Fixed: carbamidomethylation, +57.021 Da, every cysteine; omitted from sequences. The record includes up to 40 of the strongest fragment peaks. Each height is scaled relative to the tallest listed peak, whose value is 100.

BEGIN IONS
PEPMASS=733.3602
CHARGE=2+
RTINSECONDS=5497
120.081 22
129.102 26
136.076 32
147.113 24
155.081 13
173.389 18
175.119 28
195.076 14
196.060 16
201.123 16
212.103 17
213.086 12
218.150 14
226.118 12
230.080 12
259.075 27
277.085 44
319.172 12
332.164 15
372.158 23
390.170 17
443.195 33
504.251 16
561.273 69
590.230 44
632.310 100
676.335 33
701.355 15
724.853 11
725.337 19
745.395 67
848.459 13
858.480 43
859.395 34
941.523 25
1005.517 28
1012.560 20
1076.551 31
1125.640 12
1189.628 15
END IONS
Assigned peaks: y_1 at 175.119, b_2-CH4SO at 213.086, b_2-H2O at 259.075, b_2 at 277.085, y_3 at 319.172, internal M(+15.99)LA at 332.164, b_3-H2O at 372.158, b_3 at 390.170, b_4-H2O at 443.195, y_5 at 504.251, y_6 at 561.273, b_5-H2O at 590.230, y_7 at 632.310, p-NH3 2+ at 724.853, y_8 at 745.395, y_9 at 858.480, y_10-CH4SO at 941.523, y_10 at 1005.517, y_11 at 1076.551, y_12-CH4SO at 1125.640, y_12 at 1189.628
Peptide: EM(+15.99)LAM(+15.99)ILAGGQGSR (99%)
Mods: oxidation on M2 and oxidation on M5
Chemical formula: C59H104N18O21S2
Measured neutral mass: 1464.706 Da
Residues the ladder does not order: E1-M2, G10-Q11, G12-S13

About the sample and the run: Experimental condition: organism: human gut microbiota; material: fecal microbes (stool). Proteolytic enzyme: trypsin. Instrument used: Orbitrap Fusion. Fragmentation used: HCD.